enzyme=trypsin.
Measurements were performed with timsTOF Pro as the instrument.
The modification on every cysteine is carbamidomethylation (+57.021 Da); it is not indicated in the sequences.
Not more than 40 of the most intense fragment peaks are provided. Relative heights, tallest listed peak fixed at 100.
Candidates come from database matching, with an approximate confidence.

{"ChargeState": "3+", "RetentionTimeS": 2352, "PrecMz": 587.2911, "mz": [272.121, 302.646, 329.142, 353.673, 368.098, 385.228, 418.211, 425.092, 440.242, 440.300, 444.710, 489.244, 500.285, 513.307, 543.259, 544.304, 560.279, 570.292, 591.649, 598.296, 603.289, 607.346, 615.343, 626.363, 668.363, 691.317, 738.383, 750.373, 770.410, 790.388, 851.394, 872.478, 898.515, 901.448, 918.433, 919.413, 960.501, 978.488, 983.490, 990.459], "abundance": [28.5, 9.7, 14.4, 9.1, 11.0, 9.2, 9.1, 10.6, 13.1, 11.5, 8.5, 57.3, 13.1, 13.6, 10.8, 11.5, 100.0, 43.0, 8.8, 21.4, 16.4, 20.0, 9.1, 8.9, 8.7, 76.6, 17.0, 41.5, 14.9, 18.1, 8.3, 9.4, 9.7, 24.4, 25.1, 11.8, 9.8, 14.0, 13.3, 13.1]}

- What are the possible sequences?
  AEQAGLSIAEVMAANER
Confidence: confident, 99%

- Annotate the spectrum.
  {"b3": 329.14, "y3": 418.21, "y4": 489.24, "y5-NH3": 543.26, "y5": 560.28, "b6": 570.29, "y6": 691.32, "b8": 770.41, "y7": 790.39, "y8": 919.41, "y9": 990.46}

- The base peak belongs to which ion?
  At m/z 560.279: y5, corresponding to the last 5 residues (AANER), charge 1+.

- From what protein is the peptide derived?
  L-serine dehydratase (CCNA_03206, A0A0H3CB11), residues 185 to 201.